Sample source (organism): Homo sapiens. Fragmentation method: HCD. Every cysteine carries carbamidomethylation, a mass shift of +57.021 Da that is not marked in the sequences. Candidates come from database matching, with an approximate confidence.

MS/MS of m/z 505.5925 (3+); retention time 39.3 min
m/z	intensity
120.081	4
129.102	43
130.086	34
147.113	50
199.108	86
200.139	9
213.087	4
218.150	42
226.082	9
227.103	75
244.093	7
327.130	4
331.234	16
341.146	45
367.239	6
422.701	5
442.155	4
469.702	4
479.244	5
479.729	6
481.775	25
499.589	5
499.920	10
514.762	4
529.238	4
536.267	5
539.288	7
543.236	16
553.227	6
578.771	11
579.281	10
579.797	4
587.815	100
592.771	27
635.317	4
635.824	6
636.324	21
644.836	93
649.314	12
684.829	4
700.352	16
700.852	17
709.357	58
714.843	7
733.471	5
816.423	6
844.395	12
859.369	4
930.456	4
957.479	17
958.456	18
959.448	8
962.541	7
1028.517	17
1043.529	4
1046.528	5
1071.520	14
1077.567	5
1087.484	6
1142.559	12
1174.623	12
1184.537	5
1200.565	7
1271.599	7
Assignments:
- imm(F), 120.08
- y1-H2O, 129.10
- y1-NH3, 130.09
- y1, 147.11
- a2, 199.11
- y2-H2O, 200.14
- int(PD), 213.09
- y2, 218.15
- int(EN-H2O), 226.08
- b2, 227.10
- int(EN), 244.09
- int(NPD), 327.13
- y3, 331.23
- b3, 341.15
- y6 2+, 367.24
- int(PDND), 442.16
- b8 2+, 469.70
- y8 2+, 481.78
- parent-H2O 3+, 499.59
- parent-NH3 3+, 499.92
- y9 2+, 539.29
- b9 2+, 543.24
- b5, 553.23
- y10 2+, 587.82
- b10 2+, 592.77
- y11-NH3 2+, 636.32
- y11 2+, 644.84
- b11 2+, 649.31
- b12 2+, 684.83
- y12-H2O 2+, 700.35
- y12-H2O 2+ iso1, 700.85
- y12 2+, 709.36
- y6, 733.47
- y8, 962.54
- y9, 1077.57
- y10, 1174.62
- b10, 1184.54
Sequence: PENPDNDRFVLAK - 0.99
Molecular formula: C66H103N19O22
Calculated monoisotopic mass: 1513.7525 Da
Intensity explained: 81%
Backbone bonds with an ion: 11 of 12
From protein: Transketolase-like protein 1 (TKTL1, P51854)
Protein's organism: Homo sapiens
Neutral mass: 1513.756 Da
Order not fixed by the main ion series: N6-D7